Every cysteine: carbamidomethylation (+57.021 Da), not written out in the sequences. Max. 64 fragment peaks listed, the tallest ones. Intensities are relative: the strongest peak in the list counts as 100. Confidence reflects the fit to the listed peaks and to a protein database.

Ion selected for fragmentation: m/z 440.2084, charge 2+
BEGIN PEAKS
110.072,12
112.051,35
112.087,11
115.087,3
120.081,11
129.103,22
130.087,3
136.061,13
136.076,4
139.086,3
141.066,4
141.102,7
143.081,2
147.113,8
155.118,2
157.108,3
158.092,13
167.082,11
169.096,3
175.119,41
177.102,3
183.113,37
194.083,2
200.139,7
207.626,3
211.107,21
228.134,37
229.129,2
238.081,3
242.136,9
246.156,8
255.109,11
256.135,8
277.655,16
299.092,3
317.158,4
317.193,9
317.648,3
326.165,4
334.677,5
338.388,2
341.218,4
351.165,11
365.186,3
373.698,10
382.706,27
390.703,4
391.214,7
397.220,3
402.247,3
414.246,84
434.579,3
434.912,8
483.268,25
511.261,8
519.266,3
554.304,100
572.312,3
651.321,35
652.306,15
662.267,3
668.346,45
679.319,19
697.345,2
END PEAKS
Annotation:
175.119	y1 +R
246.156	y2 +A
317.193	y3 +A
414.246	y4 +P
207.626	y4++
228.134	b2 +LN
157.108	y1-H2O
158.092	y1-NH3
229.129	y2-NH3
397.220	y4-NH3
483.268	y5-H3PO4
242.136	y5-H3PO4++
554.304	y6-H3PO4
277.655	y6-H3PO4++
668.346	y7-H3PO4
334.677	y7-H3PO4++
211.107	b2-NH3
200.139	a2
391.214	parent-H3PO4++
115.087	AA-CO internal
141.102	PA-CO internal
143.081	AA internal
169.096	PA internal
112.087	R-NH3 immonium
Candidates, best first:
* LNAS(+79.97)PAAR [99%]
Precursor mass error: +1.3 ppm
Bonds covered: 5 of 7
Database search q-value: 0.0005
From protein: Transcription factor 20 (TCF20, Q9UGU0)
Location: 571-578
Taxon: Homo sapiens
Order not shown by the fragments: L1-N2, A3-S4

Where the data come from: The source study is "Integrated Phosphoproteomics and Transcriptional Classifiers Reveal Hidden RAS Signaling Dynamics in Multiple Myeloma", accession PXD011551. Organism: Homo sapiens. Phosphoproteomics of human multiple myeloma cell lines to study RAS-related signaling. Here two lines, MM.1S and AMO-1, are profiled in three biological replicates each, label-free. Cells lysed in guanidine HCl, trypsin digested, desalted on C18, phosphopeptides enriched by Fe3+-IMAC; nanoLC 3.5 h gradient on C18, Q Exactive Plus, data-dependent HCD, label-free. Sample details: health: multiple myeloma; strain: AMO-1; extract: phosphopeptide enrichment (Fe3+-IMAC). Peptides were generated by digestion with trypsin. Spectra were recorded on Q Exactive Plus using HCD fragmentation.